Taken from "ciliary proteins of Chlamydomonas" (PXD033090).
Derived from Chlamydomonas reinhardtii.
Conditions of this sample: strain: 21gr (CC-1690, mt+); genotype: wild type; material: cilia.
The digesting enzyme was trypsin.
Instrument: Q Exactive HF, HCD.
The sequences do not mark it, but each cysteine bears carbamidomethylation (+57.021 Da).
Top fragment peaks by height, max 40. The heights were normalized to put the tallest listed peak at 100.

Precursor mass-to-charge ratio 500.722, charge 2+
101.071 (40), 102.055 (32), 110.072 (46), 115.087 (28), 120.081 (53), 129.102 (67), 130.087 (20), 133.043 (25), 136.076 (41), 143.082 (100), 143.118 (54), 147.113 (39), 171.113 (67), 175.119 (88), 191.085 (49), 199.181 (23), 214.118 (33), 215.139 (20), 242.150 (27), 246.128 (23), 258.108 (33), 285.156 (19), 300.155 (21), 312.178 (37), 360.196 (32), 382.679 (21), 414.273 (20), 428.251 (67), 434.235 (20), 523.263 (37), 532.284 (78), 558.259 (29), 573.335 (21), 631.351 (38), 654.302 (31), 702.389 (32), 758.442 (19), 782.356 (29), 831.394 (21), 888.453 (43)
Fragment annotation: 175.119 [y_1] | 360.196 [y_3] | 523.263 [y_4] | 654.302 [y_5] | 782.356 [y_6] | 191.085 [a_2] | 101.071 [immonium Q] | 136.076 [immonium Y]
Interpretation: SMQMYANR
Estimated confidence: very strong
Close rivals: none
Elemental formula: C40H65N13O13S2
Intensity explained: 23%
Cleavages seen: 5 of 7
Source protein: EF-hand domain-containing protein (CHLRE_01g034550v5, A0A2K3E6Z0)
Species: Chlamydomonas reinhardtii
Observed mass: 999.429 Da
Residues whose order the peaks leave open: S1-M2, A6-N7